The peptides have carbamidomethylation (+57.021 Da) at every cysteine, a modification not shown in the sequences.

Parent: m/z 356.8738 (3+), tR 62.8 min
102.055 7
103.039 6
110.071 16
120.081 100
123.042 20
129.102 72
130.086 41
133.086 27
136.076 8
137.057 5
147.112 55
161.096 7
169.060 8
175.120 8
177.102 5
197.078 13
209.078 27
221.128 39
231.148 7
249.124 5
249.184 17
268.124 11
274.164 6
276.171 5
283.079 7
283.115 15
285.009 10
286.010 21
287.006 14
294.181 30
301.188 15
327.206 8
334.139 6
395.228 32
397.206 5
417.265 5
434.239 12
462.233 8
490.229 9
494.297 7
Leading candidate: IKEGFVTFK
Conf.: 99%
Elemental formula: C52H81N11O13; Error: -1.8 ppm; Share of listed intensity explained: 51%; Order not shown by the fragments: I1-F5
Peak identities: y1 = 147.112 | y2 = 294.181 | y3 = 395.228 | y4 = 494.297 | y1-H2O = 129.102 | y1-NH3 = 130.086 | y2-H2O = 276.171 | internal EGF = 334.139 | internal KEGF = 462.233 | imm(E) = 102.055 | imm(F) = 120.081

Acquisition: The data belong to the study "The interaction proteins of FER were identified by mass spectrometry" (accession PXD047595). The sample was sourced from Arabidopsis thaliana. Recorded for this sample: genotype: FER-GFP transgenic; treatment: FER-GFP pull-down. The enzyme used for digestion was trypsin. Tandem mass spectra were obtained on Q Exactive Plus by means of HCD fragmentation.